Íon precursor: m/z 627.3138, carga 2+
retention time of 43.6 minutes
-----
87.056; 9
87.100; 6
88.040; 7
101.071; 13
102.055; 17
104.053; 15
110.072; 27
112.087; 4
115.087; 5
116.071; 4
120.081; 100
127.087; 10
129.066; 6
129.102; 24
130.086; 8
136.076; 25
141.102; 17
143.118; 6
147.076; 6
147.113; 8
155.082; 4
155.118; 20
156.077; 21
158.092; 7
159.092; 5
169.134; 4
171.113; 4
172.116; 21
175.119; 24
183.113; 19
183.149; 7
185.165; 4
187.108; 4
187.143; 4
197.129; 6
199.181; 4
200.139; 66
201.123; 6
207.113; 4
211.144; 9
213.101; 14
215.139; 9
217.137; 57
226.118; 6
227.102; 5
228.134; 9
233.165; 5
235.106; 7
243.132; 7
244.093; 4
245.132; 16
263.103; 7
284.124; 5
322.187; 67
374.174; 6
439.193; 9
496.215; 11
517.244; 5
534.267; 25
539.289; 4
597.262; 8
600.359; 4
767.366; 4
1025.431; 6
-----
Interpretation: MIELGITGPEGH
Match confidence: 95%
Calculated monoisotopic mass: 1252.6122 Da | Order taken from the database: M1-I2, G5-I6, P9-E10
Fragment annotation:
217.137: a2+
110.072: imm H
156.077: y1+
102.055: imm E
245.132: b2+
104.053: imm M
213.101: y2+
496.215: y5+
439.193: y4+
597.262: y6+
374.174: b3+
284.124: int GPE
767.366: y8+

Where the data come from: Digest: trypsin. Peptide fragmentation: HCD.